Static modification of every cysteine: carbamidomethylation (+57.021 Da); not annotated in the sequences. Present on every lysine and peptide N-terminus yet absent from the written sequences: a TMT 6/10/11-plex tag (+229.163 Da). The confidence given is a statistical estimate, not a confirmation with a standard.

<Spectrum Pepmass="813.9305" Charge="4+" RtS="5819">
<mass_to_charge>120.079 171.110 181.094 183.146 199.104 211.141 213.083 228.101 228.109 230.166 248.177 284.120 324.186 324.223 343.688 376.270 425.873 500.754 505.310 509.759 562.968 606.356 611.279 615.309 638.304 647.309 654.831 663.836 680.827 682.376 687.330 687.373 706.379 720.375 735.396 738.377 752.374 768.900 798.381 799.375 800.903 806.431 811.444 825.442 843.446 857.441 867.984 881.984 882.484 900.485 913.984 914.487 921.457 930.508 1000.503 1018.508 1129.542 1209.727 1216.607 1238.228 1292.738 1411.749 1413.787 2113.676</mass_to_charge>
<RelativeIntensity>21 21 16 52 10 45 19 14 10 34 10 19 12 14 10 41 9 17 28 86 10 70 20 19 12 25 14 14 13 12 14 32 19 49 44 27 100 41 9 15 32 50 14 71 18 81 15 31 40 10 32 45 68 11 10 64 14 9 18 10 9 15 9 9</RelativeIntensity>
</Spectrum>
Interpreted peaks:
y1 376.270
y2 505.310
y3 606.356
y4 735.396
y5 806.431
y6 921.457
y7 1018.508
y7^2+ 509.759
y9 1216.607
b4 687.373
b6 930.508
b9^2+ 647.309
b11^2+ 752.374
b12^2+ 800.903
b13^2+ 857.441
b14^2+ 913.984
y7-18 1000.503
y7-18^2+ 500.754
b9-18^2+ 638.304
int PT-28 171.110
int PT-18 181.094
int PI-28 183.146
int PT 199.104
int PI 211.141
int PD 213.083
int PDA 284.120
int IPI 324.223
intact tag 230.166
b14^2+ isotope 914.487
Peptide: LTQDSRM[Oxidation]ESPIPILPLPTPDAETEK
Confidence: near certain, 99%
Molecular formula: C137[13C]8H240N32[15N]2O47S
Mass error: -13.4 ppm
Bond coverage: 15 of 24
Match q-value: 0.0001

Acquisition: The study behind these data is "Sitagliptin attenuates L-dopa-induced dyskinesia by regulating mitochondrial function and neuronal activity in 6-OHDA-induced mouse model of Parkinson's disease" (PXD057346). In terms of species, the sample is from Mus musculus. Conditions of this sample: run type: fraction series; material: striatum; mixed conditions: vehicle + L-dopa and sitagliptin + L-dopa; fraction: fraction 01. Protein cleavage by trypsin. The spectra come from Orbitrap Exploris 240, and fragmentation was by HCD.